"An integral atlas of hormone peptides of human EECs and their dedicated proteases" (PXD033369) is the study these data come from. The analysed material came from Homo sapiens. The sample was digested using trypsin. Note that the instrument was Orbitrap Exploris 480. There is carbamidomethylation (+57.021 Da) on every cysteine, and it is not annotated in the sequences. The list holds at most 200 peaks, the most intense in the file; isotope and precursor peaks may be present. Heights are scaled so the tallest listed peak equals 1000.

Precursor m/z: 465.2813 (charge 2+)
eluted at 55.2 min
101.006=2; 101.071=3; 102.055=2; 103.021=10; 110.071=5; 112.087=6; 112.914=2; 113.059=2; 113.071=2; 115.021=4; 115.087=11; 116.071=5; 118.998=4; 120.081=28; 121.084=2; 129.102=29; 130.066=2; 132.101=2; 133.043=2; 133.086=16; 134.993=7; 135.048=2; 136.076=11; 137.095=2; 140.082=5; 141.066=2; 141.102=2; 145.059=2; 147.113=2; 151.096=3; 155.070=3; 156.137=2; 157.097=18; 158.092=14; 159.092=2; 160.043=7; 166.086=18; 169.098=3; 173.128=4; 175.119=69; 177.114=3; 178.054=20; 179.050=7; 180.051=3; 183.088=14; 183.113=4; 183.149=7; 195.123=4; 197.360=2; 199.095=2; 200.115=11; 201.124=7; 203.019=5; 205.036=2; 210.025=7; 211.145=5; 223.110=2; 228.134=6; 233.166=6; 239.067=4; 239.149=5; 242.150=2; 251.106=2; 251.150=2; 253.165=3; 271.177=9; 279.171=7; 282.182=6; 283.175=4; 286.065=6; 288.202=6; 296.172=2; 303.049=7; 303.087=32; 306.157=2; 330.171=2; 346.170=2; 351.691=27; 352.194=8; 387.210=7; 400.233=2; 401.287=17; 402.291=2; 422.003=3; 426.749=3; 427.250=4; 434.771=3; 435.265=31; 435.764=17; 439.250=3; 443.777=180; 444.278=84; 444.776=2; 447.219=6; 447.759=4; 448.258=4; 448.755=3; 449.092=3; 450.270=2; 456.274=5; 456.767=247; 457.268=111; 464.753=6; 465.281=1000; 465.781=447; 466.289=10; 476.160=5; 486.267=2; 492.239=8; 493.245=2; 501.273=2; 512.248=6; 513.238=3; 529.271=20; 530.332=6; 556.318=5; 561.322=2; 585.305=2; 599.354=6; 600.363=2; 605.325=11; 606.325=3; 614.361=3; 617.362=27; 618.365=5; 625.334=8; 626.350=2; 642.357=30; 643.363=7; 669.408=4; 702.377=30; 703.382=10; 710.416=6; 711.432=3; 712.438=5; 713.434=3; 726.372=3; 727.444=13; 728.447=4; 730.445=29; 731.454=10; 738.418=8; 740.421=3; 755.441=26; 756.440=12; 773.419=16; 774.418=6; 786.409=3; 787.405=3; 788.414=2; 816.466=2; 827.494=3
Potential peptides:
1. (carb)-RLSELLR [strong]
Modifications: carbamylation on the N-terminus | Calculated mass: 928.5454 Da | Mass error: +2.8 ppm | Bond coverage: 6 of 6 | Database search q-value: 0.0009
Fragment annotation:
- 102.055: imm. E
- 112.087: imm. R-17
- 158.092: y1-17
- 173.128: int LS-28
- 175.119: y1
- 183.113: int LS-18
- 200.115: b1
- 201.124: int LS
- 271.177: y2-17
- 288.202: y2
- 296.172: b2-17
- 400.233: b3
- 401.287: y3
- 402.291: y3 M+1
- 456.274: precursor-18^2
- 456.767: precursor-17^2
- 457.268: precursor-17^2 M+1
- 465.281: precursor^2
- 465.781: precursor^2 M+1
- 512.248: b4-17
- 529.271: b4
- 530.332: y4
- 599.354: y5-18
- 614.361: a5
- 617.362: y5
- 618.365: y5 M+1
- 625.334: b5-17
- 642.357: b5
- 643.363: b5 M+1
- 712.438: y6-18
- 727.444: a6
- 728.447: a6 M+1
- 730.445: y6
- 731.454: y6 M+1
- 738.418: b6-17
- 755.441: b6
- 756.440: b6 M+1